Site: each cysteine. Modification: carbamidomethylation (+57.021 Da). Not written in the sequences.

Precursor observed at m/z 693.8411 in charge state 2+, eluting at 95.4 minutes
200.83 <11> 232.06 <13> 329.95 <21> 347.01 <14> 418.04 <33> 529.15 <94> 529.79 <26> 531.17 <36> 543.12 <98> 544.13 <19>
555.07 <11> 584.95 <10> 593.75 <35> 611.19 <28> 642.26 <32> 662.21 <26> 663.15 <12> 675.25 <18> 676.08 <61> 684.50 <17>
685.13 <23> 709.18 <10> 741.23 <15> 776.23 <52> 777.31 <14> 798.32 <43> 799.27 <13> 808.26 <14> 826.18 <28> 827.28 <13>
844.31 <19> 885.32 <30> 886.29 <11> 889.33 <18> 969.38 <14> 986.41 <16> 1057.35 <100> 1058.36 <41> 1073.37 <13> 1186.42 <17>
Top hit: AEEPALNMLADGR [confident]
Molecular formula: C57H95N17O21S; Precursor error: +4.9 ppm; Matched intensity: 52%; Order not shown by the fragments: A1-E2, P4-A5, G12-R13
Fragment assignments: b2+ (200.83) | y2+ (232.06) | b3+ (329.95) | y3+ (347.01) | y4+ (418.04) | y10++ (529.15) | y5+ (531.17) | y11++ (593.75) | b6+ (611.19) | y6+ (662.21) | y6+ isotope (663.15) | y7+ (776.23) | y7+ isotope (777.31) | y8+ (889.33) | b9+ (969.38) | y10+ (1057.35) | y10+ isotope (1058.36) | y11+ (1186.42)

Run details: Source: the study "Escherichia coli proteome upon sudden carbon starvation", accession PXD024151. Material from Escherichia coli was analysed. Sample details: material: cells. Digestion: trypsin. Acquired on LTQ Orbitrap Elite with CID. Fragment masses are of low resolution, good to about 0.5 m/z.